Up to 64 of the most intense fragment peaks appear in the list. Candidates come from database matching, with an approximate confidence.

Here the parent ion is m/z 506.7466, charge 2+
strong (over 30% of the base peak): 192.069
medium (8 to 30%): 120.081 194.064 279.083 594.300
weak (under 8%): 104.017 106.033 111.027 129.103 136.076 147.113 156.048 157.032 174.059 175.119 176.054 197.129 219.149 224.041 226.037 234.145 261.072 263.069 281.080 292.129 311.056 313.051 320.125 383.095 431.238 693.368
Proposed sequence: DGFVYQQR
Chance of being right: 0.99
Modifications: none
Calculated monoisotopic mass: 1011.4774 Da
Bonds covered: 4 of 7
Organism: Bacillus subtilis
What each peak is: 120.08 (Imm-F); 136.08 (Imm-Y); 175.12 (y1); 292.13 (a3); 320.13 (b3); 431.24 (y3); 594.30 (y4); 693.37 (y5)

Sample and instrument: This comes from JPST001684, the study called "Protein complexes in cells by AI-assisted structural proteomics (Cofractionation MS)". Species of origin: Bacillus subtilis subsp. subtilis str. 168. Sample conditions: strain: 168. Protease used: trypsin. Measurements were performed with Q Exactive as the instrument.